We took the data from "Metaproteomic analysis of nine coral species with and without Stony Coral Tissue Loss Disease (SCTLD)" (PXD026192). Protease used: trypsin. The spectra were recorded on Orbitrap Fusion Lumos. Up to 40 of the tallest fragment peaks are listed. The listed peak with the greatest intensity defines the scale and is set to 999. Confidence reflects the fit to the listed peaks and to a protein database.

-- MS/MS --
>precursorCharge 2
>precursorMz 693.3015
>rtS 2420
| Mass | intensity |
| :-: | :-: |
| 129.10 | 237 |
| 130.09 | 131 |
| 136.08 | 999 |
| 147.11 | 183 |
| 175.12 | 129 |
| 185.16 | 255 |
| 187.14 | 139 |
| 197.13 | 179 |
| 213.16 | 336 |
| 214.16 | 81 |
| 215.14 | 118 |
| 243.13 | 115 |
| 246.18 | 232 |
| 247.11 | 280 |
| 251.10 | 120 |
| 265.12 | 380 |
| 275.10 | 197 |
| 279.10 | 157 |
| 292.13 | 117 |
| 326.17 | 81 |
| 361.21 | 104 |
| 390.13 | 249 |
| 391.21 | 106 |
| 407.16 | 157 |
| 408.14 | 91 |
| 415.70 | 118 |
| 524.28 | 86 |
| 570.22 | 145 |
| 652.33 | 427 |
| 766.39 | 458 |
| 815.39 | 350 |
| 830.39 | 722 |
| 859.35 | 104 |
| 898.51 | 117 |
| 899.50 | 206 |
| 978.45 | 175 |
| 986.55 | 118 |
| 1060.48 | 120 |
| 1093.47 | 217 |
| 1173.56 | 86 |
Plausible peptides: {"EYDYYGAYDVK": "firm, 99%"}
Modified residues: none
Molecular formula: C65H84N12O22
Explained intensity: 53%
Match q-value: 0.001
Order not fixed by the main ion series: E1-Y2, G6-A7
What each peak is:
147.11 → y1
246.18 → y2
361.21 → y3
524.28 → y4
652.33 → y6
815.39 → y7
978.45 → y8
1093.47 → y9
408.14 → b3
129.10 → y1-H2O
130.09 → y1-NH3
275.10 → b2-H2O
390.13 → b3-H2O
265.12 → a2
251.10 → int YD-CO
279.10 → int YD
292.13 → int YGA
407.16 → int GAYD
136.08 → imm Y